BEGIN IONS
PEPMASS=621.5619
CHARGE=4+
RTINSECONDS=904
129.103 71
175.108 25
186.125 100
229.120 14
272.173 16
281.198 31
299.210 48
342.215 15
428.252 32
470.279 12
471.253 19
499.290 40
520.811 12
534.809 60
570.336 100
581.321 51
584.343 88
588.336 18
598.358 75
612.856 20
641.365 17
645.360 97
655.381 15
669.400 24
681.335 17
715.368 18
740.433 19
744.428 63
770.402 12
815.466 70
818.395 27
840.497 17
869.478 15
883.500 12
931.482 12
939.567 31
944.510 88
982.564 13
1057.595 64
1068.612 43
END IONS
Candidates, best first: {"SGIPGQNAGSGQGSGGPGFTGRAPVNR": "60%", "something else": "40%"}
Measured neutral mass: 2482.218 Da
Ion assignments: 715.368 -> y(15)++, 770.402 -> y(16)-H2O++
Probable co-eluting peptide: GKIEAVGGKVEVG, 2+, precursor 621.86. Ions: 175.108 -> y(2), 186.125 -> b(2), 299.210 -> b(3), 428.252 -> b(4), 499.290 -> b(5), 588.336 -> y(6), 598.358 -> b(6), 645.360 -> y(7), 655.381 -> b(7), 744.428 -> y(8), 815.466 -> y(9), 840.497 -> b(9), 939.567 -> b(10), 944.510 -> y(10), 1057.595 -> y(11), 1068.612 -> b(11)

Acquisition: The sample under study is from Acididesulfobacillus acetoxydans. The peptides come from proteins digested with trypsin. Instrument: Orbitrap Exploris 480 (fragmentation by HCD).